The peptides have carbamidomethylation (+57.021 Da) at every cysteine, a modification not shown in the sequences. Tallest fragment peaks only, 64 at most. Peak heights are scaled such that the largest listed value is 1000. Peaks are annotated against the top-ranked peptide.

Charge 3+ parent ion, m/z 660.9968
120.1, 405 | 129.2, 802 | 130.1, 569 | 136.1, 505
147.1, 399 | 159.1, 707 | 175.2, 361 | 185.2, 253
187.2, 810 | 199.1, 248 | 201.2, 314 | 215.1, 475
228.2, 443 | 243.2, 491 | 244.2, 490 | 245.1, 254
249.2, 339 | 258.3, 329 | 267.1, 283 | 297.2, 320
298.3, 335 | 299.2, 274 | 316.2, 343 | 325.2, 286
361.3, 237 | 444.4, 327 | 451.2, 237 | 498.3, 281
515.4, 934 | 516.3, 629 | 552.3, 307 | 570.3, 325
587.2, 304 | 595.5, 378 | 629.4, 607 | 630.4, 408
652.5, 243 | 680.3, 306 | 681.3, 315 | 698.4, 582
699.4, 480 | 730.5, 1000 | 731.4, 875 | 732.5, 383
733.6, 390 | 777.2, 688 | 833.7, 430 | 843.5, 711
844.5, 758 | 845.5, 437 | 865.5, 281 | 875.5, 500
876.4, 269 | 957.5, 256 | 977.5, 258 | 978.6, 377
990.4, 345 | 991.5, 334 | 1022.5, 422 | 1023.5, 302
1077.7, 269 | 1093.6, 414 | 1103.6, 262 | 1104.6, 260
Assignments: 147.1 = y1; 361.3 = y3; 325.2 = y8^3; 552.3 = y9^2; 595.5 = y10^2; 733.6 = y12^2; 777.2 = y13^2; 833.7 = y14^2; 187.2 = b2; 316.2 = b3; 129.2 = y1-H2O; 498.3 = b5-H2O; 159.1 = a2; 120.1 = imm F
Match: DAELSFESEQNKLEITK (very high)
Mods: none | Calculated mass: 1979.9688 Da | Matched intensity: 24% | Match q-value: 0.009 | Order not shown by the fragments: D1-A2, F6-E7, Q10-E14, I15-T16

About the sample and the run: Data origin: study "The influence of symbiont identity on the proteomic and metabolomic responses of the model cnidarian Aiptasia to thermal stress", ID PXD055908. The sample was taken from Exaiptasia diaphana. Conditions of this sample: material: host tissue fraction (symbionts removed). Protease used: trypsin. The instrument was Orbitrap Fusion Lumos, and the fragmentation method was HCD. Fragments were measured at unit resolution, so match them within 0.5 m/z.